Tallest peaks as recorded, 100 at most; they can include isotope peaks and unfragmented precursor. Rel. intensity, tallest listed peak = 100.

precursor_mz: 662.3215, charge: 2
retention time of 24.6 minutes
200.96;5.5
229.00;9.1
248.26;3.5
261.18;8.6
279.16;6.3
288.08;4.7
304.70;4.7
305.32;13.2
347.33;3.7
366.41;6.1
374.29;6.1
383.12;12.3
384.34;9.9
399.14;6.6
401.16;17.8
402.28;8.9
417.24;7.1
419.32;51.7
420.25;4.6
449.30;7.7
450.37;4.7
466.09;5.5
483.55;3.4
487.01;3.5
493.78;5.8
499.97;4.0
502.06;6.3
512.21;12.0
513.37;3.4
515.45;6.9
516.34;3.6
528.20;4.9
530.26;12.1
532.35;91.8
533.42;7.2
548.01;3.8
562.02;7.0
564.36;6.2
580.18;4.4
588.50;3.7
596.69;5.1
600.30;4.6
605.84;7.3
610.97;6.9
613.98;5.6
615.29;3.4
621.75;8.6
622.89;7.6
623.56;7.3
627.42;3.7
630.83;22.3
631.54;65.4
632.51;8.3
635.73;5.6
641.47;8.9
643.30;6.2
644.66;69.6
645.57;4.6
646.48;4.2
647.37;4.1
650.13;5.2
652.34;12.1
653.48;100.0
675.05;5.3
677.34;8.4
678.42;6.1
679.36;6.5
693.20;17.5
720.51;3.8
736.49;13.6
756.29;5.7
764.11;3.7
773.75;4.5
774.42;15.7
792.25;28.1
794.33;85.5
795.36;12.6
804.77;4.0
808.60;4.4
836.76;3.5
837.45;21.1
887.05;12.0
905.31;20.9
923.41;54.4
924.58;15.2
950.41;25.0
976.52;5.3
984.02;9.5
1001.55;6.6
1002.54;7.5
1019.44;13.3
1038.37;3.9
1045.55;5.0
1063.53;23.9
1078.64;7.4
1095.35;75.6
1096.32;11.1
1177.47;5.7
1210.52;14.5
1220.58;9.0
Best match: LDGDEYVLNGTK (almost certain)
Formula: C57H90N14O22
Precursor error: -5.3 ppm
Intensity explained: 60%
Protein match: Acyl-CoA dehydrogenase (acdA_2, A0A136WB49)
Location: 143-154
Species: Anaerotignum neopropionicum
Observed mass: 1322.628 Da
Residues the ladder does not order: none
What each peak is: y2 at 248.26; y3 at 305.32; y4 at 419.32; y5 at 532.35; y6 at 631.54; y7 at 794.33; y8 at 923.41; y9 at 1038.37; y10 at 1095.35; y11 at 1210.52; b2 at 229.00; b4 at 401.16; b5 at 530.26; b6 at 693.20; b7 at 792.25; b8 at 905.31; b9 at 1019.44; b11 at 1177.47; y3-NH3 at 288.08; b4-H2O at 383.12; b5-H2O at 512.21; b7-H2O at 774.42; b9-H2O at 1001.55; b9-NH3 at 1002.54; p-H2O^2 at 653.48; y4 13C at 420.25; b5-H2O 13C at 513.37; y5 13C at 533.42; y6 13C at 632.51; y7 13C at 795.36; y8 13C at 924.58; y10 13C at 1096.32

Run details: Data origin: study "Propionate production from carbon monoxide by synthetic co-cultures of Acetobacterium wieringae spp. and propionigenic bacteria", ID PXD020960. Species listed for the study: Acetobacterium wieringae and Anaerotignum neopropionicum DSM 3847. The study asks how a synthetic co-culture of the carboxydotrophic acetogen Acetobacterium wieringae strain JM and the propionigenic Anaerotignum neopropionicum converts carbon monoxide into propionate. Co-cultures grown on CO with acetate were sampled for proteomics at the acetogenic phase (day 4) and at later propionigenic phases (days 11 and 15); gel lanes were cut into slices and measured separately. Sample conditions: strain: Acetobacterium wieringae strain JM + Anaerotignum neopropionicum DSM 3847; material: cell pellet; treatment: carbon monoxide with 20 mM acetate; medium: basal medium with 1 mM formate, 0.1 g/L yeast extract, 20 mM acetate, CO/N2/CO2 (50:30:20) headspace; time: day 15; extract: SDS lysate, in-gel trypsin digest; fraction: gel slice 2. The protease here was trypsin. Note that the data were acquired on LTQ Orbitrap with CID fragmentation. Fragment m/z values are accurate only to about 0.5.